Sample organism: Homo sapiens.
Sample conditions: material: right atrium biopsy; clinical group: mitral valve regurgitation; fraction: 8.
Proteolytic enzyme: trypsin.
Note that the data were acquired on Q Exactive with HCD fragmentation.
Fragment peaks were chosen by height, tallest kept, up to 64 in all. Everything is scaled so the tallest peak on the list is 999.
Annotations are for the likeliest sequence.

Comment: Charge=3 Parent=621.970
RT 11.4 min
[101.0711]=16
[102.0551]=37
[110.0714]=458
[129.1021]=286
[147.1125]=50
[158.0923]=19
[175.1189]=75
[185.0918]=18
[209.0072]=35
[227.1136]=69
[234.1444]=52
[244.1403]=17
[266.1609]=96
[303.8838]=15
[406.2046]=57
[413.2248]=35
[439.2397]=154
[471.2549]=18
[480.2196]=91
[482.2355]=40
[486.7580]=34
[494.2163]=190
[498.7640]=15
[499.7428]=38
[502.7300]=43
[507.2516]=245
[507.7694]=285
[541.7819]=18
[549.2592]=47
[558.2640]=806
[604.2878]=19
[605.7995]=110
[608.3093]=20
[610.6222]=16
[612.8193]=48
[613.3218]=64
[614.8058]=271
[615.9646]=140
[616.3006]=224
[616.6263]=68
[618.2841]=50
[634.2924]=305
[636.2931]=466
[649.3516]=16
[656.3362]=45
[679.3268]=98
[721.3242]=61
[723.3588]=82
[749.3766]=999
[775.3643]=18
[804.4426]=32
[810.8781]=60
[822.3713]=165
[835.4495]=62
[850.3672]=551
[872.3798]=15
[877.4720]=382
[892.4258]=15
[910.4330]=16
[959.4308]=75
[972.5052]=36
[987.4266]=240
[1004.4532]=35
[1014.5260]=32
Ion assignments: y7 749.3766, b10(2+) 558.2640, b8 850.3672, y6 636.2931, imm(H) 110.0714, y8 877.4720, b6 634.2924, y9(2+) 507.7694, b11(2+) 614.8058, y5 507.2516, b9 987.4266, p-H2O(3+)+i 616.3006, b9(2+) 494.2163, a8 822.3713, y8(2+) 439.2397, p-H2O(3+) 615.9646, b11-H2O(2+) 605.7995, b12(2+) 679.3268, internal HK 266.1609, a9 959.4308, y1 175.1189, b2-NH3 227.1136, b7 721.3242, y15(2+) 810.8781, y4 406.2046, y6-H2O 618.2841, b10-H2O(2+) 549.2592, internal SEHK 482.2355, imm(E) 102.0551, y9 1014.5260, b3(2+) 158.0923, y14(2+) 775.3643, b2 244.1403, y9-H2O(2+) 498.7640
First choice: SRAFGDSEHKLETSSGR
Confidence: 0.99
Elemental formula: C76H122N26O29
Monoisotopic mass: 1862.8871 Da
Cleavages seen: 11 of 16
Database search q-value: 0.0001